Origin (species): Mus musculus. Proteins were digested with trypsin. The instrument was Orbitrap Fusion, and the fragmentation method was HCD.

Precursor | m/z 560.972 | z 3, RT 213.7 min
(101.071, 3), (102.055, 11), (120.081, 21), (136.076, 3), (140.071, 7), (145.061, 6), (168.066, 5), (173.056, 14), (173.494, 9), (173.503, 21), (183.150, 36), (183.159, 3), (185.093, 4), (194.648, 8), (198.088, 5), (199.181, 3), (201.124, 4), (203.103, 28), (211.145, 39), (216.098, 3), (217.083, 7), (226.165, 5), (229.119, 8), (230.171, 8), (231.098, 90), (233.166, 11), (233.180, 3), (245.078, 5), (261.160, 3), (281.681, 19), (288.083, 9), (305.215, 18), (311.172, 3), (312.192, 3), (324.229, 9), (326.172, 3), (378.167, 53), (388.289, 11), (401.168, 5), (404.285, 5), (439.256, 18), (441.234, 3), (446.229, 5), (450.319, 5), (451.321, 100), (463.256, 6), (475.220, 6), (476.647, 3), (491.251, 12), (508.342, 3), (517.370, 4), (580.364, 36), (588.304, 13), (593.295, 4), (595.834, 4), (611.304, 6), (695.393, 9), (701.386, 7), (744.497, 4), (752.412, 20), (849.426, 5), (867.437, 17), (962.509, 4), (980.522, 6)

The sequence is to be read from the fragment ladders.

The precursor m/z of 560.972 at charge 3+ translates to a neutral mass of 1679.894 Da.

For the y series, read from the C-terminus and start from water plus a proton (19.018):
y1 451.321: +432.303 = K(+304.21)
y2 580.364: +129.043 = E
y3 695.393: +115.029 = D
y4 752.412: +57.019 = G
y5 867.437: +115.025 = D
y6 980.522: +113.085 = L/I
Intact peptide (MH+) less the final y ion: 700.38 = a gap, left open

The b ions, taken from the N-terminus, build up from a proton (1.007):
b2 231.098: +230.091 = a gap consistent with E + T, or M + V
b3 378.167: +147.069 = F
b4 491.251: +113.084 = L/I
b5 588.304: +97.053 = P
b6 701.386: +113.082 = L/I

The steps fix [230.091]FLPLLDGDEK(tmtpro), where a mass stands for residues that they leave open. Each L may be isoleucine.

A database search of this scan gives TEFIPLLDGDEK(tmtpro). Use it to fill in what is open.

The gap of 230.091 is TE, calculated 230.090.
Total: 1679.894 Da calculated, 1679.894 Da from the precursor.

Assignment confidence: 99%
Peak assignments:
* 102.055 = imm E
* 120.081 = imm F
* 145.061 = int DG-CO
* 173.056 = int DG
* 183.150 = int IP-CO
* 201.124 = int LD-CO
* 203.103 = a2
* 211.145 = int IP
* 217.083 = int DE-CO
* 226.165 = y1 2+
* 229.119 = int LD
* 231.098 = b2
* 233.166 = int FI-CO
* 245.078 = int DE
* 261.160 = int FI
* 281.681 = y2-H2O 2+
* 288.083 = int DGD
* 305.215 = whole tag
* 324.229 = int IPL
* 378.167 = b3
* 401.168 = int LDGD
* 439.256 = int PLLD
* 451.321 = y1
* 463.256 = a4
* 491.251 = b4
* 580.364 = y2
* 588.304 = b5
* 595.834 = y8 2+
* 611.304 = int PLLDGD
* 695.393 = y3
* 701.386 = b6
* 752.412 = y4
* 849.426 = y5-H2O
* 867.437 = y5
* 962.509 = y6-H2O
* 980.522 = y6